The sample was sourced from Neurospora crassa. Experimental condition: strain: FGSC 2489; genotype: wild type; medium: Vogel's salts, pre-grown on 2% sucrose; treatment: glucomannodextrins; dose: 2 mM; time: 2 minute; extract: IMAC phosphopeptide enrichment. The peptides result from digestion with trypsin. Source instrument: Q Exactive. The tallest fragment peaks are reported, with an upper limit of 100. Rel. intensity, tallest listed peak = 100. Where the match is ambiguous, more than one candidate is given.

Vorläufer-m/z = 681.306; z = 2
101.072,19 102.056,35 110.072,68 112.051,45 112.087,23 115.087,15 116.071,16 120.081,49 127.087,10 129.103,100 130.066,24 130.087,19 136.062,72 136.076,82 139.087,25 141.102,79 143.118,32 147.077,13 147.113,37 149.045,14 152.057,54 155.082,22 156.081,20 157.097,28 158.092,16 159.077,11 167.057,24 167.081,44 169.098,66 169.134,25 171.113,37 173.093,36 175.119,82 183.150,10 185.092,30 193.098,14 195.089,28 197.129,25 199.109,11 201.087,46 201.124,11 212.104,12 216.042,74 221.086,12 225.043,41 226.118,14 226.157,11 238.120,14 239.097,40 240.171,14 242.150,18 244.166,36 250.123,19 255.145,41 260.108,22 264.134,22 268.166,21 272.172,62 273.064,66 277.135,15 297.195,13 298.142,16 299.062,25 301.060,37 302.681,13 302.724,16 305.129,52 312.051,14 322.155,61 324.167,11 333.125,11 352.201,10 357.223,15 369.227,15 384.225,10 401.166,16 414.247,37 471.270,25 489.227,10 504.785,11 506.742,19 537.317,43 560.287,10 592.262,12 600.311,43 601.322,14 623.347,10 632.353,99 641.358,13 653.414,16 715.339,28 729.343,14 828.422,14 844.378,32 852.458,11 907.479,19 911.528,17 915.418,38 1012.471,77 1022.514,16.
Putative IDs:
#1 WYPAEDEAQPR 99%
PTMs: none; Molecular formula: C61H84N16O20; Intensity explained: 24%; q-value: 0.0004
Fragment annotation: y1+ (175.119), y2+ (272.172), y4+ (471.270), y5+ (600.311), y6+ (715.339), y7+ (844.378), y8+ (915.418), y9+ (1012.471), y9++ (506.742), y1-NH3+ (158.092), y2-NH3+ (255.145), a2+ (322.155), internal-PAE (298.142), immonium Q (101.072), immonium E (102.056), immonium R-NH3 (112.087), immonium Y (136.076)